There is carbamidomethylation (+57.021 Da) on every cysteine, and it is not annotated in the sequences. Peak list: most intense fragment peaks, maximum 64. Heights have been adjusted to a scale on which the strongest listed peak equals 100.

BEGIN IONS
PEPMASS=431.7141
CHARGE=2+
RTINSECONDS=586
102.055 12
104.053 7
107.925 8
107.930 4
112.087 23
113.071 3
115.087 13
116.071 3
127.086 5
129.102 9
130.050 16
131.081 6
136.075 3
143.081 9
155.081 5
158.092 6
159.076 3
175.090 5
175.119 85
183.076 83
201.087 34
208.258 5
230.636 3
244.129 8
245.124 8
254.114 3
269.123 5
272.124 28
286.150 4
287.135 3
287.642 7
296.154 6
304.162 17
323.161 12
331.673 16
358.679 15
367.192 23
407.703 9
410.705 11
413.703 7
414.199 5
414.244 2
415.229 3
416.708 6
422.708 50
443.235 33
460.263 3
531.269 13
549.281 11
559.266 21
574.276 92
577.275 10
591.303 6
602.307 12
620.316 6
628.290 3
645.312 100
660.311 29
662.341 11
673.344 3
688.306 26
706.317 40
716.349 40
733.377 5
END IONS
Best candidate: [+42.0106]-SAAMRER
Match confidence: 99%
Modifications: acetylation on the N-terminus; Elemental formula: C33H59N13O12S; Calculated monoisotopic mass: 861.4127 Da; Share of listed intensity explained: 81%; Bond coverage: 6 of 6; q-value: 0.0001; Source protein: Receptor expression-enhancing protein 5 (REEP5, Q00765); Species: Homo sapiens; Stretches of unproven order: none
Identified fragments:
* 102.06 = a1
* 104.05 = imm(M)
* 112.09 = imm(R-NH3)
* 115.09 = AA-CO internal
* 130.05 = b1
* 143.08 = AA internal
* 158.09 = y1-NH3
* 175.12 = y1
* 183.08 = b2-H2O
* 201.09 = b2
* 244.13 = a3
* 254.11 = b3-H2O
* 272.12 = b3
* 286.15 = y2-H2O
* 287.14 = y2-NH3
* 287.64 = y4-NH3++
* 296.15 = y4++
* 304.16 = y2
* 323.16 = y5-NH3++
* 331.67 = y5++
* 358.68 = y6-NH3++
* 367.19 = y6++
* 422.71 = precursor-H2O++
* 443.24 = y3-NH3
* 460.26 = y3
* 531.27 = a5
* 559.27 = b5
* 574.28 = y4-NH3
* 591.30 = y4
* 645.31 = y5-NH3
* 660.31 = a6
* 662.34 = y5
* 688.31 = b6
* 716.35 = y6-NH3
* 733.38 = y6

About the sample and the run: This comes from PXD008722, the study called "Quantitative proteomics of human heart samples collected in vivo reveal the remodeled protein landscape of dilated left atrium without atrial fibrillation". The specimen is from Homo sapiens. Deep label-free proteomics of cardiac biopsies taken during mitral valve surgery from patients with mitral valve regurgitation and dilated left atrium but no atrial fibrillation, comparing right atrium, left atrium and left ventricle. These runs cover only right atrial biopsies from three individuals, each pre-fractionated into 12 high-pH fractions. Proteins were proteolysed with trypsin. The measurements used Q Exactive as the mass spectrometer and HCD for fragmentation.